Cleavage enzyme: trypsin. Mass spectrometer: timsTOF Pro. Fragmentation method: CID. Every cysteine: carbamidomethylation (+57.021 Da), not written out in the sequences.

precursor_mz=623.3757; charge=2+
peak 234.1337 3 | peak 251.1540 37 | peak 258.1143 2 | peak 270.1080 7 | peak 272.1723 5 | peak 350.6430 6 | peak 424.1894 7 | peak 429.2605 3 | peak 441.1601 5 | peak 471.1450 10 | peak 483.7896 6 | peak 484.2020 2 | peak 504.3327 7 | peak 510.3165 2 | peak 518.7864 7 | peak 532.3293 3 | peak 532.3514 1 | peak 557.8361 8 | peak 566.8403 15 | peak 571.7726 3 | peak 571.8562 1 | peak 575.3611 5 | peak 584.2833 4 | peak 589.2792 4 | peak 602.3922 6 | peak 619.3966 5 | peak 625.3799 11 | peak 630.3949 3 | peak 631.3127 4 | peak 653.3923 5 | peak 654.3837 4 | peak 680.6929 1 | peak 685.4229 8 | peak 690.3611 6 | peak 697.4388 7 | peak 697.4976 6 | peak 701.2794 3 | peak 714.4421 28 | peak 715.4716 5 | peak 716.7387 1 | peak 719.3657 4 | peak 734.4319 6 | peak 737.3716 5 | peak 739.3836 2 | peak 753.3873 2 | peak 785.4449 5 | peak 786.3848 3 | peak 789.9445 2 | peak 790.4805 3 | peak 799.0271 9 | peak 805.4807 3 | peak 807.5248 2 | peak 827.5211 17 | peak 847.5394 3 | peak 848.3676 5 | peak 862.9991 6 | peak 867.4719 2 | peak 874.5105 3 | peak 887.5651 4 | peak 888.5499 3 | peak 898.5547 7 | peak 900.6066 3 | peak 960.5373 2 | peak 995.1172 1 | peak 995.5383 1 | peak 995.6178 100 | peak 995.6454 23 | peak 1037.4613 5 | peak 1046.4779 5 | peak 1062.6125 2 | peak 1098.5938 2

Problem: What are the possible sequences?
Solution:
1. LHPALPFVVPR, 0.99

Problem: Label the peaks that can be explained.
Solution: b2 (251.15) | y2 (272.17) | b8-H2O^2+ (429.26) | a5 (504.33) | b5 (532.33) | y10^2+ (566.84) | PALPFV internal (625.38) | y6 (714.44) | y7 (827.52) | y8 (898.55) | y9 (995.62)

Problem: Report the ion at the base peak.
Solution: Peak at m/z 995.6178, assigned y9: the last 9 residues (PALPFVVPR), charge 1+.

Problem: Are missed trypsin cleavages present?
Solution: Missed cleavages: none.

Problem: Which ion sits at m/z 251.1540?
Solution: Identity of m/z 251.1540: b2 - the first 2 residues (LH), charge 1+.

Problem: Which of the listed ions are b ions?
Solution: b2 and b5.